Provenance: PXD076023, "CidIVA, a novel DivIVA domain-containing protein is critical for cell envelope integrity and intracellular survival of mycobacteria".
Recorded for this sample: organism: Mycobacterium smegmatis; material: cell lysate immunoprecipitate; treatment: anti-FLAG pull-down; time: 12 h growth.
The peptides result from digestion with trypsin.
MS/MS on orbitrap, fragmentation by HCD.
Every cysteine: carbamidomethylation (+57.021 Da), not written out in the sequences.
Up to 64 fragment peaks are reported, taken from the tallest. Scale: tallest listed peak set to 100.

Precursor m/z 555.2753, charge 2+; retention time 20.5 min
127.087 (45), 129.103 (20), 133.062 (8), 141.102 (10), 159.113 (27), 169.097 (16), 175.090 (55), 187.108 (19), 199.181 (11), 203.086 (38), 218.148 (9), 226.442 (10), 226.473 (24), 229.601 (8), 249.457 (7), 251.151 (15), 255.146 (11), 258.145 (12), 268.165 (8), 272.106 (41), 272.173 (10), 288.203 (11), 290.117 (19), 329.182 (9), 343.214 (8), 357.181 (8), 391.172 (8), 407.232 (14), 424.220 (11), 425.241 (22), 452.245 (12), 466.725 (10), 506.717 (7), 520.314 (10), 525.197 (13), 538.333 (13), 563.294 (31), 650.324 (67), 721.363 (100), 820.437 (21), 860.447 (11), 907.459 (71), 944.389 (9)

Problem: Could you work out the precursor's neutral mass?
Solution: The neutral mass is 1108.536 Da, from (m/z − 1.00728) × 2.

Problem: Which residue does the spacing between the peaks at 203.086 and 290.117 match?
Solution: Delta = 87.031; match: serine (S) (residue mass 87.032).

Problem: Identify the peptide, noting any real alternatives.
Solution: AMSVASGYAPR 99%

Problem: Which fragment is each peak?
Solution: internal AP-CO (141.10), internal SV-CO (159.11), internal AP (169.10), a2 (175.09), internal SV (187.11), b2 (203.09), y2-NH3 (255.15), internal SVA (258.15), b3-H2O (272.11), y2 (272.17), b3 (290.12), y3 (343.21), y5 (563.29), y6 (650.32), y7 (721.36), y8 (820.44), y9 (907.46)

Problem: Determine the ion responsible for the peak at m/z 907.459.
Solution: Ion: y9. m/z: 907.459. Corresponds to the last 9 residues (SVASGYAPR), charge 1+.

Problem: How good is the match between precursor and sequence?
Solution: Error in ppm: +2.3 (calculated m/z 555.2740).

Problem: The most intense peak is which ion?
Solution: You are looking at y7 at m/z 721.363, which corresponds to the last 7 residues (ASGYAPR), charge 1+.

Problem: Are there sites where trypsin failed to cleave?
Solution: Count: 0.